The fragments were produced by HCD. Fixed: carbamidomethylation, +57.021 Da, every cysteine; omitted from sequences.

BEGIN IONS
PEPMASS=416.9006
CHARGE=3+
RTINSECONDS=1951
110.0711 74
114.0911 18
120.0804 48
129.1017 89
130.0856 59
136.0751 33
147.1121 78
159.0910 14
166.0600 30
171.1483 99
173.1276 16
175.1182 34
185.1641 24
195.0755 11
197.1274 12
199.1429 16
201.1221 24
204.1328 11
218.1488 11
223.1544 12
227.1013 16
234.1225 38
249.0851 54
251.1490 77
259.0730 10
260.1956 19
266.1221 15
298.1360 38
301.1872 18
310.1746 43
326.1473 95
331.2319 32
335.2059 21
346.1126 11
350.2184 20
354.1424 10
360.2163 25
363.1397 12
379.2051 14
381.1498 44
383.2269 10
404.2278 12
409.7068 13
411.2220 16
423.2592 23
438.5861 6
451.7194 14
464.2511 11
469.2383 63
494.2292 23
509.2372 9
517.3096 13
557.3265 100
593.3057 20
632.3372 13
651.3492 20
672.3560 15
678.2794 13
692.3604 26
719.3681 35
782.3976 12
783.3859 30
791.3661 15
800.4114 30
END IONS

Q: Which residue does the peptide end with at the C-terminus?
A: Lysine, K.

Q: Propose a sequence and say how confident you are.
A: {"VVIHQDPEALK": 0.99}

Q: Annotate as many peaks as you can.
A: imm H = 110.0711, y1-H2O = 129.1017, y1-NH3 = 130.0856, y1 = 147.1121, a2 = 171.1483, b2 = 199.1429, y2 = 260.1956, int PEA = 298.1360, y3 = 331.2319, int VIH = 350.2184, int IHQ = 379.2051, int HQD = 381.1498, prec-NH3(3+) = 411.2220, y8(2+) = 469.2383, y5 = 557.3265, y6 = 672.3560, y7-H2O = 782.3976, y7-NH3 = 783.3859, y7 = 800.4114

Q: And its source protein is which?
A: Isoleucine--tRNA ligase, cytoplasmic (IARS1, P41252), residues 851 to 861.

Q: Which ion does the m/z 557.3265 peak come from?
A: What appears at m/z 557.3265 is y5, namely the last 5 residues (PEALK), charge 1+.

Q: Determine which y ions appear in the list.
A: y1, y2, y3, y5, y6, y7 and y8.

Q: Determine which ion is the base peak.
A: That peak, m/z 557.3265, is y5: the last 5 residues (PEALK), charge 1+.